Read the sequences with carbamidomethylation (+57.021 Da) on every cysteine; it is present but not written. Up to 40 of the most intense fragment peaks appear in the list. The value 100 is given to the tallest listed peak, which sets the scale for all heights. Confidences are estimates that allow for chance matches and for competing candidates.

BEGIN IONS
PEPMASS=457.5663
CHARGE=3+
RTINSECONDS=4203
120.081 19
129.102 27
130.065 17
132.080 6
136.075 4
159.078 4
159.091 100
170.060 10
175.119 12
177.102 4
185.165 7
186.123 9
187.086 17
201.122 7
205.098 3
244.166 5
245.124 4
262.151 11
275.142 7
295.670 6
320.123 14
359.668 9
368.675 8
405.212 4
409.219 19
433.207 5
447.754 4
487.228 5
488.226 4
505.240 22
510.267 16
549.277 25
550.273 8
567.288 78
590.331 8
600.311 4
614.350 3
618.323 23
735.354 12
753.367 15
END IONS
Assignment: GKGFDIWGTFSR (prob. 99%)
Modifications: none
Error: -0.6 ppm
Matched intensity: 75%
Cleavages seen: 8 of 11
Order not shown by the fragments: G1-K2, G3-D5
Peak identities: 120.081 (imm F) | 159.091 (imm W) | 175.119 (y1) | 177.102 (int. GF-CO) | 186.123 (b2) | 205.098 (int. GF) | 245.124 (y2-NH3) | 262.151 (y2) | 275.142 (y5-H2O²⁺) | 320.123 (int. GFD) | 368.675 (y6-NH3²⁺) | 409.219 (y3) | 433.207 (int. GFDI) | 487.228 (b5-H2O) | 505.240 (b5) | 510.267 (y4) | 549.277 (y5-H2O) | 567.288 (y5) | 590.331 (a6) | 600.311 (b6-H2O) | 618.323 (b6) | 735.354 (y6-H2O) | 753.367 (y6)

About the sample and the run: Derived from Nasonia vitripennis. The peptides result from digestion with trypsin. Note that the instrument was Q Exactive HF.